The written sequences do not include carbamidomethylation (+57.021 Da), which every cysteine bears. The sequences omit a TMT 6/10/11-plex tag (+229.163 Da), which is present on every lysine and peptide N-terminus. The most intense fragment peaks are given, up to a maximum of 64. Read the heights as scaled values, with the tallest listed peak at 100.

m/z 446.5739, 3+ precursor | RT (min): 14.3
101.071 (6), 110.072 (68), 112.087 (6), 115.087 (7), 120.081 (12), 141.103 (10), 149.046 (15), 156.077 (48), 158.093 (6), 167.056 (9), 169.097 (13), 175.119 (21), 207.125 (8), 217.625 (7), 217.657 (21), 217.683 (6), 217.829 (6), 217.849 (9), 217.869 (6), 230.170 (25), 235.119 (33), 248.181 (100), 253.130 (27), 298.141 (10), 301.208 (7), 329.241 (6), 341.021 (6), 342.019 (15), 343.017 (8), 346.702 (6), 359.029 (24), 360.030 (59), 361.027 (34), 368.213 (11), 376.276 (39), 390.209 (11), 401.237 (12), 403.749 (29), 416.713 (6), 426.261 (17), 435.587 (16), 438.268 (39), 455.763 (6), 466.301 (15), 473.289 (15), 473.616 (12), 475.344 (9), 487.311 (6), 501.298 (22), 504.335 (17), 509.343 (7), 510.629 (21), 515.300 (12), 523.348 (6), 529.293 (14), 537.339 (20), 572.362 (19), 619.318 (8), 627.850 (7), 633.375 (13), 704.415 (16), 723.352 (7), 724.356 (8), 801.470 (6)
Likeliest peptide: VSGVM[+15.9949]TQGASR, probability 90%
Mods: oxidation on M5
Formula: C51[13C]4H97N16[15N]O19S
Precursor error: +2.0 ppm
Bonds covered: 6 of 10
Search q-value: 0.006
Organism: Rattus norvegicus
Stretches of unproven order: S2-G3, T6-Q7, G8-S10
Ions assigned: 175.12 is y1, 390.21 is y4, 619.32 is y6, 329.24 is b1, 473.29 is b3, 572.36 is b4, 158.09 is y1-NH3, 101.07 is imm Q, 112.09 is imm R-NH3, 230.17 is cleaved tag
Further peaks fit a co-eluting peptide: AHVPAEQK [z=3] - 376.28 is y1, 438.27 is b2, 504.34 is y2, 537.34 is b3, 633.38 is y3, 704.42 is y4, 801.47 is y5

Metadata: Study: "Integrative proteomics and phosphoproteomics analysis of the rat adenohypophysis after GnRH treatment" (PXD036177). Taxonomy: Rattus norvegicus. Conditions of this sample: material: adenohypophysis; multiplexed conditions: negative control and GnRH (gonadorelin) treated. Protease for the digest: trypsin. Measured on Q Exactive HF (HCD).